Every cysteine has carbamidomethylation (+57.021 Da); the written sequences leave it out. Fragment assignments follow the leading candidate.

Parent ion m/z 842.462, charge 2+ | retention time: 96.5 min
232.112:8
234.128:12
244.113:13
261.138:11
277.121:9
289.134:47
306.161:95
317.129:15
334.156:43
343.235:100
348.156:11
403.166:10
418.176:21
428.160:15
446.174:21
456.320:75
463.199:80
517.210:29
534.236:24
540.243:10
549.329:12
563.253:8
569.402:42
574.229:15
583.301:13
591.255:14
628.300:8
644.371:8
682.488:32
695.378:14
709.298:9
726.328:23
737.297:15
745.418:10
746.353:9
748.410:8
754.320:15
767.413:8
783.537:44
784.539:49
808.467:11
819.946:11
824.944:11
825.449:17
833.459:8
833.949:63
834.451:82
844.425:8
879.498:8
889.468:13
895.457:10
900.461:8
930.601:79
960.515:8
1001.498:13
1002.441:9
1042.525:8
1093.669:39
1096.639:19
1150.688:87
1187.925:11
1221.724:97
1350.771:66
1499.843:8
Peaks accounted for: {"343.235": "y3", "456.320": "y4", "569.402": "y5", "682.488": "y6", "783.537": "y7", "930.601": "y8", "1093.669": "y9", "1150.688": "y10", "1221.724": "y11", "1350.771": "y12", "334.156": "b2", "463.199": "b3", "534.236": "b4", "591.255": "b5", "754.320": "b6", "1002.441": "b8", "306.161": "a2", "726.328": "a6", "833.459": "precursor-H2O 2+", "833.949": "precursor-NH3 2+", "277.121": "internal-FT[+27.9949]", "348.156": "internal-FT[+27.9949]A", "834.451": "precursor-NH3 2+ isotope"}
Top candidate: WFT[+27.9949]AGYFTILLPVK
Certainty: 0.90
Elemental formula: C86H122N16O19; Calculated mass: 1682.9072 Da; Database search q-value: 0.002; Measured neutral mass: 1682.909 Da

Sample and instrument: Origin (species): Adineta vaga. Conditions of this sample: material: whole animal soluble protein extract. The proteins underwent trypsin digestion. The mass spectrometer was timsTOF Pro.